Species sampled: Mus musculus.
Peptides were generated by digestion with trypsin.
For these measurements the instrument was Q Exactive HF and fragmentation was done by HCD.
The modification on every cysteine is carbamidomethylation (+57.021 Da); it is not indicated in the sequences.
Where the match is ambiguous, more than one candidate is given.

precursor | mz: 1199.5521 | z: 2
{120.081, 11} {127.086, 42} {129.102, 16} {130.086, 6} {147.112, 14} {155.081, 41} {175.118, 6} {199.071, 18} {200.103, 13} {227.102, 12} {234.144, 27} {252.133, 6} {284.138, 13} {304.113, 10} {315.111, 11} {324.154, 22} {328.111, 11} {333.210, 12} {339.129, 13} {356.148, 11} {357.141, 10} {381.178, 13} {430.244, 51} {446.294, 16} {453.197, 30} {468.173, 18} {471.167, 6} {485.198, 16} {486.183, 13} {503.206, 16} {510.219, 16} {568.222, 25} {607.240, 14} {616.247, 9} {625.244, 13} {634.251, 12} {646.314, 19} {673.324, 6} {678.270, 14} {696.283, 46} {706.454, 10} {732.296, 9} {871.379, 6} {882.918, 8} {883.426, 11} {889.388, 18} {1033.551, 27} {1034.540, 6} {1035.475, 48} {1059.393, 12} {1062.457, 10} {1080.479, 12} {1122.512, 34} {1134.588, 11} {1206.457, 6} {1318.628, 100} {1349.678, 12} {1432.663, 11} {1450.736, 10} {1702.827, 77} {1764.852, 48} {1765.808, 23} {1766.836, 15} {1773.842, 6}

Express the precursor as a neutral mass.
Applying (m/z − 1.00728) × 2 yields 2397.090 Da.

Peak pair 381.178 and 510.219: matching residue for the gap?
The gap is 129.041, which matches glutamate (E), residue mass 129.043.

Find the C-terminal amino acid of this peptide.
Residue: lysine (K).

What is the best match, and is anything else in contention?
1. GPPEEDAPSSLPVSPYESEPWK [near certain, 99%]

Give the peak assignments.
a2 at 127.086; y1-H2O at 129.102; y1-NH3 at 130.086; y1 at 147.112; b2 at 155.081; int PE at 227.102; b3 at 252.133; int PW at 284.138; int PPE at 324.154; b4 at 381.178; y3 at 430.244; int PPEE at 453.197; b5 at 510.219; int PPEED at 568.222; b6-H2O at 607.240; b6 at 625.244; y5 at 646.314; b7-H2O at 678.270; b7 at 696.283; y8 at 1035.475; b11 at 1080.479; y9 at 1122.512; y11 at 1318.628; y15 at 1702.827

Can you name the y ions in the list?
y1, y3, y5, y8, y9, y11 and y15.

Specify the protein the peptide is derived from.
Small ribosomal subunit protein mS40 (Mrps18b, Q99N84), residues 34 to 55.

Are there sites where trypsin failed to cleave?
Missed sites: 0.

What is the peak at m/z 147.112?
m/z 147.112 is y1: the last residue (K), charge 1+.